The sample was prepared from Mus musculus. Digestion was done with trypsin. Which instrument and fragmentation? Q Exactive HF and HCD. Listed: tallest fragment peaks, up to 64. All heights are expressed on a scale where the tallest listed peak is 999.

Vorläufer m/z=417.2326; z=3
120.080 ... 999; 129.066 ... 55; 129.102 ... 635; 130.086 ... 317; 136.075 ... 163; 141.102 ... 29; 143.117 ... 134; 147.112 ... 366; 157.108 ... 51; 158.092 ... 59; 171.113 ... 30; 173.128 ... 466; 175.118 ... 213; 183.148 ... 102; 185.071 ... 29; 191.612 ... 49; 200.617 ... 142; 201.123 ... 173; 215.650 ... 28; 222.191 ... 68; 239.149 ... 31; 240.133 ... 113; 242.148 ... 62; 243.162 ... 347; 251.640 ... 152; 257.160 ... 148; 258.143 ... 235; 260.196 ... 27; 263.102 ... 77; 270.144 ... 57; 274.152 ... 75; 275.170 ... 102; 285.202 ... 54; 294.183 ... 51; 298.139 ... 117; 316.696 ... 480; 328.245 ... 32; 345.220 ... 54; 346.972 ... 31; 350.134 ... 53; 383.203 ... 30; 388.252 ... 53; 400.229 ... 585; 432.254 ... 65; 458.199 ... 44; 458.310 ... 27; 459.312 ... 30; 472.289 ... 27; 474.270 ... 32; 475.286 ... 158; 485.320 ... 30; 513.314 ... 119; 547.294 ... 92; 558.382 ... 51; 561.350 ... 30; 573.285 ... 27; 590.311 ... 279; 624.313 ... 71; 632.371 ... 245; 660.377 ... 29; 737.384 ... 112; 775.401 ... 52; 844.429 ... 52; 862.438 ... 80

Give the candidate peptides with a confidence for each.
RKDIFDSLQK
Match confidence: almost certain

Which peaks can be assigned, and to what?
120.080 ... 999 imm F; 129.066 ... 55 unassigned; 129.102 ... 635 y1-H2O; 130.086 ... 317 y1-NH3; 136.075 ... 163 unassigned; 141.102 ... 29 unassigned; 143.117 ... 134 unassigned; 147.112 ... 366 y1; 157.108 ... 51 unassigned; 158.092 ... 59 unassigned; 171.113 ... 30 unassigned; 173.128 ... 466 int. SL-CO; 175.118 ... 213 unassigned; 183.148 ... 102 unassigned; 185.071 ... 29 unassigned; 191.612 ... 49 b3-H2O++; 200.617 ... 142 b3++; 201.123 ... 173 int. SL; 215.650 ... 28 unassigned; 222.191 ... 68 unassigned; 239.149 ... 31 unassigned; 240.133 ... 113 unassigned; 242.148 ... 62 int. LQ; 243.162 ... 347 unassigned; 251.640 ... 152 unassigned; 257.160 ... 148 b4++; 258.143 ... 235 y2-NH3; 260.196 ... 27 unassigned; 263.102 ... 77 int. FD; 270.144 ... 57 unassigned; 274.152 ... 75 unassigned; 275.170 ... 102 y2; 285.202 ... 54 b2; 294.183 ... 51 unassigned; 298.139 ... 117 unassigned; 316.696 ... 480 unassigned; 328.245 ... 32 unassigned; 345.220 ... 54 unassigned; 346.972 ... 31 unassigned; 350.134 ... 53 int. FDS; 383.203 ... 30 b3-NH3; 388.252 ... 53 y3; 400.229 ... 585 b3; 432.254 ... 65 unassigned; 458.199 ... 44 unassigned; 458.310 ... 27 unassigned; 459.312 ... 30 unassigned; 472.289 ... 27 unassigned; 474.270 ... 32 unassigned; 475.286 ... 158 y4; 485.320 ... 30 a4; 513.314 ... 119 b4; 547.294 ... 92 y9++; 558.382 ... 51 unassigned; 561.350 ... 30 unassigned; 573.285 ... 27 y5-NH3; 590.311 ... 279 y5; 624.313 ... 71 unassigned; 632.371 ... 245 unassigned; 660.377 ... 29 b5; 737.384 ... 112 y6; 775.401 ... 52 b6; 844.429 ... 52 b7-H2O; 862.438 ... 80 b7